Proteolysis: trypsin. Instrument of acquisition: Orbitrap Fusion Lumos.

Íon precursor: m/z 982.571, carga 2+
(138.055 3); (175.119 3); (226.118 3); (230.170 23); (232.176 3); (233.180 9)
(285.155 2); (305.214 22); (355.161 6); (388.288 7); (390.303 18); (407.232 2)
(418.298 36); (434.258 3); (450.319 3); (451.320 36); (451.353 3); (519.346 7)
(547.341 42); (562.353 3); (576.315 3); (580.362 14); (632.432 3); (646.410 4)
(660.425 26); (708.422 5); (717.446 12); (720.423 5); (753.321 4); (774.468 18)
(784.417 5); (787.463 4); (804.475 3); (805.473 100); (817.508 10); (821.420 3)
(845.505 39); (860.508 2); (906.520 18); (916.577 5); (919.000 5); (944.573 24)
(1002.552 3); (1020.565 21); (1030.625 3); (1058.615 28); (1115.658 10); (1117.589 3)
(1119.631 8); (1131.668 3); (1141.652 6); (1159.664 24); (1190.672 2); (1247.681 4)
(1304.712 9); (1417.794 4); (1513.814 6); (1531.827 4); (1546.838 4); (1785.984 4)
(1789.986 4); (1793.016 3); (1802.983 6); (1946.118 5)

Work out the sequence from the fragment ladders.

The neutral mass of the precursor (m/z 982.571, 2+) is 1963.127 Da.

The y ions, taken from the C-terminus, build up from water plus a proton (19.018):
y1 451.320: +432.302 = K(+304.21)
y2 580.362: +129.042 = E
y3 708.422: +128.060 = Q
y4 805.473: +97.051 = P
y5 906.520: +101.047 = T
y6 1020.565: +114.045 = N
y7 1119.631: +99.066 = V
y8 1190.672: +71.041 = A
y9 1247.681: +57.009 = G
y10 1304.712: +57.031 = G
y11 1417.794: +113.082 = L/I
y12 1546.838: +129.044 = E
The whole peptide (MH+) lies 417.30 above the last y ion, matching L/I with the terminal +304.21

Reading from the N-terminal end, the b series starts at a proton (1.007):
b1 418.298: +417.291 = L/I with the terminal +304.21
b2 547.341: +129.043 = E
b3 660.425: +113.084 = L/I
b4 717.446: +57.021 = G
b5 774.468: +57.022 = G
b6 845.505: +71.037 = A
b7 944.573: +99.068 = V
b8 1058.615: +114.042 = N
b9 1159.664: +101.049 = T
b? 1513.814: +354.150 = a gap, left open
Subtracting water and the last b ion from MH+: 432.31 = K(+304.21)

Record: peptide (tmtpro)-LELGGAVNTPQEK(tmtpro), matched; mass 1963.124 Da, calculated. Telling L from I takes more than these masses.

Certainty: very strong
Identified fragments:
| m/z | ion |
|---|---|
| 226.118 | int(PQ) |
| 285.155 | int(AVN) |
| 305.214 | tag ion |
| 355.161 | int(PQE) |
| 390.303 | a1 |
| 418.298 | b1 |
| 451.320 | y1 |
| 519.346 | a2 |
| 547.341 | b2 |
| 562.353 | y2-H2O |
| 580.362 | y2 |
| 632.432 | a3 |
| 660.425 | b3 |
| 708.422 | y3 |
| 717.446 | b4 |
| 774.468 | b5 |
| 787.463 | y4-H2O |
| 805.473 | y4 |
| 817.508 | a6 |
| 845.505 | b6 |
| 906.520 | y5 |
| 916.577 | a7 |
| 944.573 | b7 |
| 1002.552 | y6-H2O |
| 1020.565 | y6 |
| 1030.625 | a8 |
| 1058.615 | b8 |
| 1119.631 | y7 |
| 1131.668 | a9 |
| 1141.652 | b9-H2O |
| 1159.664 | b9 |
| 1190.672 | y8 |
| 1247.681 | y9 |
| 1304.712 | y10 |
| 1417.794 | y11 |
| 1513.814 | b12 |
| 1546.838 | y12 |